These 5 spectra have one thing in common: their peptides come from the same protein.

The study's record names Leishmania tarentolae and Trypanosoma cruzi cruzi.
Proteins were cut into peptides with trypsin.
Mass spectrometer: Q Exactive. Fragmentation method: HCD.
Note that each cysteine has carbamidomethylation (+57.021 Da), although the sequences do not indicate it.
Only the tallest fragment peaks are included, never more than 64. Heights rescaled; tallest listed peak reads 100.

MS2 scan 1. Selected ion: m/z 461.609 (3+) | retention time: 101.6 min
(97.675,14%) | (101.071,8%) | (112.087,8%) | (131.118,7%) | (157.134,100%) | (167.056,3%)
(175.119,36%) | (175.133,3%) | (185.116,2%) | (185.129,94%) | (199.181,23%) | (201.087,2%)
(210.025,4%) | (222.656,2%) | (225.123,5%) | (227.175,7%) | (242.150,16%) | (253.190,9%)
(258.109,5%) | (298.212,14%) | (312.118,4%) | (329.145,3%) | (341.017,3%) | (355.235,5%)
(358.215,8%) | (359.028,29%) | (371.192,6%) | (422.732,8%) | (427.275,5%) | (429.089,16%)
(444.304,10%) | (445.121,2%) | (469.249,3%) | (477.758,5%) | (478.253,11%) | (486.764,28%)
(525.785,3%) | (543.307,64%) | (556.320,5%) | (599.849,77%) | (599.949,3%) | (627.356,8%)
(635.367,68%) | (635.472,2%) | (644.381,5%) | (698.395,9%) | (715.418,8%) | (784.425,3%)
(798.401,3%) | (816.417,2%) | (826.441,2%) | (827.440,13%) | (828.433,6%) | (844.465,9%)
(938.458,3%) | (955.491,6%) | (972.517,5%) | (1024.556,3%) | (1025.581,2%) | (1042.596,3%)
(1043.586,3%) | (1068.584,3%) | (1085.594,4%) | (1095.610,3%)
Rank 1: IAILQEAAELRR
Probability: 0.99
Fragment assignments: {"157.134": "a2", "185.129": "b2", "599.849": "y10^2", "635.367": "y11^2", "543.307": "y9^2", "175.119": "y1", "486.764": "y8^2", "199.181": "int(IL-CO)", "242.150": "int(LQ)", "298.212": "b3", "827.440": "y7-NH3", "478.253": "y8-NH3^2", "444.304": "y3", "698.395": "y6-NH3", "844.465": "y7", "422.732": "y7^2", "112.087": "Imm-R-NH3", "715.418": "y6", "627.356": "y5-NH3", "101.071": "Imm-Q", "358.215": "y6^2", "227.175": "int(IL)", "955.491": "y8-NH3", "371.192": "int(LQE)", "258.109": "int(QE)", "427.275": "y3-NH3", "644.381": "y5", "972.517": "y8", "355.235": "int(ILQ)", "477.758": "y8-H2O^2", "556.320": "y4-NH3", "1068.584": "y9-NH3", "329.145": "int(QEA)", "201.087": "int(EA)", "222.656": "y3^2"}

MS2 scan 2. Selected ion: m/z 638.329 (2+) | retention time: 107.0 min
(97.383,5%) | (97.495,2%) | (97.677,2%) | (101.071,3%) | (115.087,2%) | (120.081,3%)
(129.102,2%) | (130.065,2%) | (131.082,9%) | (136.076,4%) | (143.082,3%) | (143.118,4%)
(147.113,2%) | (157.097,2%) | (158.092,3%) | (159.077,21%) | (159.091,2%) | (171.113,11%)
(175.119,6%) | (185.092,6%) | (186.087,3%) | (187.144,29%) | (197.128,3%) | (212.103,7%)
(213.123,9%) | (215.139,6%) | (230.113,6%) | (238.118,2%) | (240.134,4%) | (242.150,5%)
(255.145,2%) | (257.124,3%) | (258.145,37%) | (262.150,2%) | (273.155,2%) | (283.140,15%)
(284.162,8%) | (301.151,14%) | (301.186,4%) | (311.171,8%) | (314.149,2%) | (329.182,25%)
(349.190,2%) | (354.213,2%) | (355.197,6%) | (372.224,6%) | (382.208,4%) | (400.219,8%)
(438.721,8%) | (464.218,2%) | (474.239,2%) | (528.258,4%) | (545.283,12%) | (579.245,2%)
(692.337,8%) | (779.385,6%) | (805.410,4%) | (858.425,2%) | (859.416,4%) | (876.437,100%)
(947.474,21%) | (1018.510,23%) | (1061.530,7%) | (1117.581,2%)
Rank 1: SAVAAPSFPSWR
Probability: 0.99
Fragment assignments: {"876.437": "y7", "258.145": "b3", "329.182": "b4", "1018.510": "y9", "947.474": "y8", "159.077": "b2", "545.283": "y4", "171.113": "int(AV)", "131.082": "a2", "311.171": "b4-H2O", "400.219": "b5", "438.721": "y7^2", "779.385": "y6", "372.224": "a5", "185.092": "int(PS)", "175.119": "y1", "242.150": "int(AVA)", "382.208": "b5-H2O", "143.118": "int(AV-CO)", "240.134": "b3-H2O", "301.186": "a4", "528.258": "y4-NH3", "859.416": "y7-NH3", "120.081": "Imm-F", "143.082": "int(AA)", "158.092": "y1-NH3", "858.425": "y7-H2O", "159.091": "Imm-W", "1117.581": "y10", "115.087": "int(AA-CO)", "157.097": "int(PS-CO)", "474.239": "y8^2"}

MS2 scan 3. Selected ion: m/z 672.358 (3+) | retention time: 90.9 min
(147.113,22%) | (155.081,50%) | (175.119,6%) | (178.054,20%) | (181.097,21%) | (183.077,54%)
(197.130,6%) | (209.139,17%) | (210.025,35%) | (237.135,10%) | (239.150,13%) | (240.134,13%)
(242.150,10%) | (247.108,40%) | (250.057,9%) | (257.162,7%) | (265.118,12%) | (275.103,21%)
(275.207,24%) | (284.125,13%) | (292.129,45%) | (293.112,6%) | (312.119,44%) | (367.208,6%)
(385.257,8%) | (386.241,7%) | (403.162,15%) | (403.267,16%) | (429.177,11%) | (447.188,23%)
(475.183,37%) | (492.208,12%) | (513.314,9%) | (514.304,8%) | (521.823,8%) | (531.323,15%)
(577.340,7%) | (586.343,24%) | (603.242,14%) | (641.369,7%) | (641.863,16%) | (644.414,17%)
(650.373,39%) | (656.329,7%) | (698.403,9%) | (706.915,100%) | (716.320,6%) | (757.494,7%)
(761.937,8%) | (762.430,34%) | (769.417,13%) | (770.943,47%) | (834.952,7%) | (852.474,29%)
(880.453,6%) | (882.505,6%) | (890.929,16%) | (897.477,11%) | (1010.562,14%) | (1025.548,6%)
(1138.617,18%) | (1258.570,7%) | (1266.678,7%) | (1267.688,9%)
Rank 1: [Gln->pyro-Glu]-QAEYQLQERELLQQKK
Probability: 0.99
Fragment assignments: {"706.915": "y11^2", "183.077": "b2", "155.081": "a2", "770.943": "y12^2", "292.129": "int(YQ)", "312.119": "b3", "650.373": "y10^2", "475.183": "b4", "762.430": "y12-NH3^2", "852.474": "y13^2", "586.343": "y9^2", "275.207": "y2", "447.188": "a4", "147.113": "y1", "275.103": "int(EY-H2O)", "644.414": "y5", "641.863": "y10-NH3^2", "403.267": "y3", "531.323": "y4", "603.242": "b5", "284.125": "a3", "492.208": "int(AEYQ)", "265.118": "int(EY-CO)", "242.150": "int(QL)", "698.403": "y11-NH3^2", "513.314": "y8-NH3^2", "385.257": "y3-H2O", "761.937": "y12-H2O^2", "521.823": "y8^2", "257.162": "int(QK)", "577.340": "y9-H2O^2", "641.369": "y10-H2O^2", "757.494": "y6", "1258.570": "b10", "386.241": "y3-NH3", "293.112": "int(EY)", "716.320": "b6"}

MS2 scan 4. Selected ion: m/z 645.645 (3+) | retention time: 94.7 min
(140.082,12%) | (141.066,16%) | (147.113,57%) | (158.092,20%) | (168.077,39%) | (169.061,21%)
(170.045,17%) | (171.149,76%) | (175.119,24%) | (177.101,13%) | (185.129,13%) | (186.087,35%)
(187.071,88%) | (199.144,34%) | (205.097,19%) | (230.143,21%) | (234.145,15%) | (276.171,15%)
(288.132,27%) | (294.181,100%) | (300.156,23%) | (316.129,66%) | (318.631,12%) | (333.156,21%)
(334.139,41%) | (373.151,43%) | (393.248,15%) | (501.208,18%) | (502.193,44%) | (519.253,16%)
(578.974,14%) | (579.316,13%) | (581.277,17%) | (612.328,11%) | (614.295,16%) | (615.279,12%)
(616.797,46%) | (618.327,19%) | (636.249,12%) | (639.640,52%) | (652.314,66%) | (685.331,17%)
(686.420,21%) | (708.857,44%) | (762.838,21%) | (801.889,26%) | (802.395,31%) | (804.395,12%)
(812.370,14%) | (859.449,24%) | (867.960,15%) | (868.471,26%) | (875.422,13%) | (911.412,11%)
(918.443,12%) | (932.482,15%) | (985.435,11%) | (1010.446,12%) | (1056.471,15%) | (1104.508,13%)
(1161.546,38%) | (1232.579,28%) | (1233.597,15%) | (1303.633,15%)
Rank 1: QGFGELAAGGDMDRHVFK
Probability: 0.99
Fragment assignments: {"294.181": "y2", "187.071": "int(GE)", "316.129": "b3-NH3", "652.314": "y12^2", "147.113": "y1", "639.640": "p-H2O^3", "616.797": "y11^2", "502.193": "b5-NH3", "708.857": "y13^2", "373.151": "b4-NH3", "334.139": "int(FGE)", "168.077": "b2-H2O", "1161.546": "y10", "186.087": "b2", "802.395": "y15^2 iso1", "1232.579": "y11", "801.889": "y15^2", "300.156": "int(GEL)", "333.156": "b3", "762.838": "b15-H2O^2", "169.061": "b2-NH3", "158.092": "a2", "205.097": "int(GF)", "501.208": "b5-H2O", "581.277": "y10^2", "685.331": "b7-H2O", "614.295": "b6-H2O", "276.171": "y2-H2O", "393.248": "y3", "1303.633": "y12", "932.482": "y7", "812.370": "b16-H2O^2", "177.101": "int(GF-CO)", "185.129": "int(LA)", "875.422": "y16^2", "615.279": "b6-NH3", "985.435": "b11-H2O"}

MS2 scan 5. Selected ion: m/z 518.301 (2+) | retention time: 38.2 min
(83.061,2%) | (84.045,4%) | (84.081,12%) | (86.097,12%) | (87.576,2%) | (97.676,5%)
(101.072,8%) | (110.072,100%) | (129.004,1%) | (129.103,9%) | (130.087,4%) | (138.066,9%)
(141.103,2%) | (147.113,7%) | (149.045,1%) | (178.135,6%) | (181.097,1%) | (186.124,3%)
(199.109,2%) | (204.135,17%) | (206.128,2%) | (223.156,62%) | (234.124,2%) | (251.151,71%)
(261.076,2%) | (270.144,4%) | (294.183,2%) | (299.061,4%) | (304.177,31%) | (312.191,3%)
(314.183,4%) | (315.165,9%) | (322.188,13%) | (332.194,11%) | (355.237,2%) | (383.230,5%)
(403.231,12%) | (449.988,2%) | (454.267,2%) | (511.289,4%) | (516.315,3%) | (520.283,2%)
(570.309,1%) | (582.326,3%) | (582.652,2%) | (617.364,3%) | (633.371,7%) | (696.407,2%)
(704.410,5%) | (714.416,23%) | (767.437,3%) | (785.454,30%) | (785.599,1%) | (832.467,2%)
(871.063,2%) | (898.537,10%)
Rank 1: HLAPTLAQGK
Probability: 0.99
Fragment assignments: {"110.072": "Imm-H", "251.151": "b2", "223.156": "a2", "304.177": "b3-H2O", "785.454": "y8", "714.416": "y7", "204.135": "y2", "322.188": "b3", "403.231": "y4", "84.081": "Imm-K-NH3", "86.097": "Imm-L/I", "332.194": "y3", "898.537": "y9", "129.103": "y1-H2O", "315.165": "y3-NH3", "101.072": "Imm-Q", "147.113": "y1", "633.371": "b6", "704.410": "b7", "383.230": "int(LAPT)", "314.183": "y3-H2O", "130.087": "y1-NH3", "84.045": "Imm-Q-NH3", "270.144": "int(APT)", "511.289": "int(PTLAQ)", "767.437": "y8-H2O", "312.191": "int(PTL)", "186.124": "y2-H2O", "617.364": "y6", "516.315": "y5", "294.183": "int(PTL-H2O)", "199.109": "int(PT)", "832.467": "b8", "696.407": "y7-H2O", "181.097": "int(PT-H2O)"}

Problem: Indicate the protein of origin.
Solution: Trichohyalin (LtaPh_2210000, A0A640KG94, Leishmania tarentolae).

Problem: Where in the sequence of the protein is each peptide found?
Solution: IAILQEAAELRR (303-314), QAEYQLQERELLQQKK (338-353), HLAPTLAQGK (494-503), QGFGELAAGGDMDRHVFK (508-525), SAVAAPSFPSWR (665-676).

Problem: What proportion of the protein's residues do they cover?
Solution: Covered residues: 68/678 (10%).